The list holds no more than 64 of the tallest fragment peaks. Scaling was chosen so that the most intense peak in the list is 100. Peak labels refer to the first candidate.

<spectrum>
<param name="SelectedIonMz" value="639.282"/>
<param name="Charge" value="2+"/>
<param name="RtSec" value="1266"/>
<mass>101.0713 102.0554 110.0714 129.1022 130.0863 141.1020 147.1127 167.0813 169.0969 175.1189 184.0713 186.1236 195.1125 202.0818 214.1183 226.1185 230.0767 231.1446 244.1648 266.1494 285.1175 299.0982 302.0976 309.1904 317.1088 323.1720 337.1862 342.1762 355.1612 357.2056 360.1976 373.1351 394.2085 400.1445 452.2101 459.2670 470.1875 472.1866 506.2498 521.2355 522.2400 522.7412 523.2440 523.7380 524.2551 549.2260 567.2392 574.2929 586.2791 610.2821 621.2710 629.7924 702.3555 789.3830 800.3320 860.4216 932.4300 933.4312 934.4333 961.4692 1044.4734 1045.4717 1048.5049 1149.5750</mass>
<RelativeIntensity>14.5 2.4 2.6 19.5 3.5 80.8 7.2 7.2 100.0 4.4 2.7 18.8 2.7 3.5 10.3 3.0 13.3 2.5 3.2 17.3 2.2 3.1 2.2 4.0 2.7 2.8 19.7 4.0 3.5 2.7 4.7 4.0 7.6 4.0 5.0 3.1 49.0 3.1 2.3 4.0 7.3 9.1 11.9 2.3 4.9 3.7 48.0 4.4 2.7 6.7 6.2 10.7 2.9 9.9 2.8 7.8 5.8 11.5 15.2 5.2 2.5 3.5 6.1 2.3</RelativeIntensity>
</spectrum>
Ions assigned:
| m/z | ion |
|---|---|
| 175.12 | y1 +R |
| 360.20 | y3 +AN |
| 459.27 | y4 +V |
| 574.29 | y5 +D |
| 702.36 | y6 +Q |
| 789.38 | y7 +S |
| 860.42 | y8 +A |
| 961.47 | y9 +T |
| 1048.50 | y10 +S |
| 230.08 | b2 +ND |
| 317.11 | b3 +S |
| 299.10 | b3-H2O |
| 400.14 | b4-H2O |
| 202.08 | a2 |
| 101.07 | immonium Q |
Proposed sequence: NDSTASQDVANR
Probability correct: 0.90
Also possible: none
Mods: none
Formula: C48H80N18O23
Theoretical neutral mass: 1276.5644 Da
Bond coverage: 9 of 11
Source protein: Protein kinase C alpha type (PRKCA, P17252)
Species: Homo sapiens
Measured neutral mass: 1276.549 Da

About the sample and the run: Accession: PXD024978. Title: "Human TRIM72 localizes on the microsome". Species sampled: Homo sapiens. The sample: strain: HEK293T; material: TRIM72-bound microvesicle fraction (size exclusion chromatography); genotype: overexpression of 2xStrep-tagged human TRIM72; time: 48 h after transfection; extract: streptactin affinity purification and size exclusion fraction, FASP digest. Peptides were generated by digestion with trypsin. Tandem mass spectra were obtained on Q Exactive by means of HCD fragmentation.